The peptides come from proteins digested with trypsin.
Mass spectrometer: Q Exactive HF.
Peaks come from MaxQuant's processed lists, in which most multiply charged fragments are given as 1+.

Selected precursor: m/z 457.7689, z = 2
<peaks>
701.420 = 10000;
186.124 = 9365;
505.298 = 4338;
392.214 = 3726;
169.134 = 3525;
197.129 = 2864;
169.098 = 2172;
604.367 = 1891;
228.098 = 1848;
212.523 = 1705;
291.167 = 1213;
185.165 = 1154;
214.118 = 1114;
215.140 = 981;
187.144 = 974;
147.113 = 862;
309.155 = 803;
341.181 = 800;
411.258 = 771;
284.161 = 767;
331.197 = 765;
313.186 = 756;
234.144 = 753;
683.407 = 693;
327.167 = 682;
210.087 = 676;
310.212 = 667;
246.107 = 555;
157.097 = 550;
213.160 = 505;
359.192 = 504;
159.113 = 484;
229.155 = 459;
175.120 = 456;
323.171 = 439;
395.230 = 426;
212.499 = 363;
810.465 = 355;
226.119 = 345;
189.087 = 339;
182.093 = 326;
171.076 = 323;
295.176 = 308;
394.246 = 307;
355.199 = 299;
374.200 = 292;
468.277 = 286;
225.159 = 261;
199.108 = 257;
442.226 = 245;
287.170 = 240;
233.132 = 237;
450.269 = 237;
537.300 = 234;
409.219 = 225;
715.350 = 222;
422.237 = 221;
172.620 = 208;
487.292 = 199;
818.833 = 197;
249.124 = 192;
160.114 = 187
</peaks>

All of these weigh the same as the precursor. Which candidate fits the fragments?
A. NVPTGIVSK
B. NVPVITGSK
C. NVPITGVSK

Answer: B (NVPVITGSK).

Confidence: 99%
Marked peaks: y1 at 147.113; internal VP-CO at 169.134; internal VI-CO at 185.165; a2 at 186.124; internal IT-CO at 187.144; internal VP at 197.129; internal VI at 213.160; b2 at 214.118; internal IT at 215.140; internal TGS-H2O at 228.098; y2 at 234.144; internal TGS at 246.107; y3 at 291.167; internal PVI at 310.212; internal ITGS at 359.192; y4-H2O at 374.200; y4 at 392.214; internal PVIT at 411.258; y5-H2O at 487.292; y5 at 505.298; y6 at 604.367; y7-H2O at 683.407; y7 at 701.420